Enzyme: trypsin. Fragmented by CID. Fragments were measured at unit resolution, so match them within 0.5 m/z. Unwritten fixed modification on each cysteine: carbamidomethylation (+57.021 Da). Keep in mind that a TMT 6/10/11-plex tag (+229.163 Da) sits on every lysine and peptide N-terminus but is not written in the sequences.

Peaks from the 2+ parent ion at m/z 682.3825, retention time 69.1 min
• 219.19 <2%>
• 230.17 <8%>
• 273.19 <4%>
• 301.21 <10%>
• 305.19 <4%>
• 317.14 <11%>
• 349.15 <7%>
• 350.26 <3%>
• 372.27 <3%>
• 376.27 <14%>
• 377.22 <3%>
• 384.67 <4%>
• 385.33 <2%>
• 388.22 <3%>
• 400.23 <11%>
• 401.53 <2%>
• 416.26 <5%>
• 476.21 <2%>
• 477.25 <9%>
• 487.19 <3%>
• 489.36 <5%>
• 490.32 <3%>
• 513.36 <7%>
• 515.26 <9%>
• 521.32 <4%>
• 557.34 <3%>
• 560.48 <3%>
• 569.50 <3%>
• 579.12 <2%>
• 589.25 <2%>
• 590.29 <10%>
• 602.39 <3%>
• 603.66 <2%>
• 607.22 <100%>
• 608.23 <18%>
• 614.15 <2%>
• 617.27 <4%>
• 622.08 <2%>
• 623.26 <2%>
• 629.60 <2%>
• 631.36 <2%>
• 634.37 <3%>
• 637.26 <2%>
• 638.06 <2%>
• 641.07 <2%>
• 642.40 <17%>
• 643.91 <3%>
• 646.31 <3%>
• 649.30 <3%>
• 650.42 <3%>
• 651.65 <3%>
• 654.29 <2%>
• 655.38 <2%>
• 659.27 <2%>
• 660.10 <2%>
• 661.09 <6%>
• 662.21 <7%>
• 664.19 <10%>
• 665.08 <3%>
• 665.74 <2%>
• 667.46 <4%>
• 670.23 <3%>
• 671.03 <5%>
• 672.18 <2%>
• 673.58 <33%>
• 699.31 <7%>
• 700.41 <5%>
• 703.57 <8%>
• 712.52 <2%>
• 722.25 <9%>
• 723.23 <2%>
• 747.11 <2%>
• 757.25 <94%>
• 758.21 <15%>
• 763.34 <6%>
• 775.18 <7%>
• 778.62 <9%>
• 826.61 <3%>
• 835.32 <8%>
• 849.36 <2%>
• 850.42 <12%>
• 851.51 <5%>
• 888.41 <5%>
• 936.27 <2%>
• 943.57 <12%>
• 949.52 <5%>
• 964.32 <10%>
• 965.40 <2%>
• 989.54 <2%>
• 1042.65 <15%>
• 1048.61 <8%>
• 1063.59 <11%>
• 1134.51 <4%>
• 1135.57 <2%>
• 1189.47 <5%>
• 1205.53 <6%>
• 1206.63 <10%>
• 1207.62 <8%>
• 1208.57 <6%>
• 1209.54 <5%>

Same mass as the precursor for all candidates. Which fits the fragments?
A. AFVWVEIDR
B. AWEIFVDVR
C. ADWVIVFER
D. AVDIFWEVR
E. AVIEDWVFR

E
Matched fragment ions of the b and y series: 4 for A, 4 for B, 5 for C, 9 for D and 13 for E.

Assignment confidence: very strong, 99%
Assigned peaks: 273.19 is a1; 301.21 is b1; 305.19 is y2-NH3; 372.27 is a2; 400.23 is b2; 513.36 is b3; 590.29 is y4-NH3; 607.22 is y4; 608.23 is y4 iso1; 642.40 is b4; 673.58 is parent-H2O++; 722.25 is y5; 723.23 is y5 iso1; 757.25 is b5; 758.21 is b5 iso1; 943.57 is b6; 964.32 is y7; 965.40 is y7 iso1; 1042.65 is b7; 1063.59 is y8; 1189.47 is b8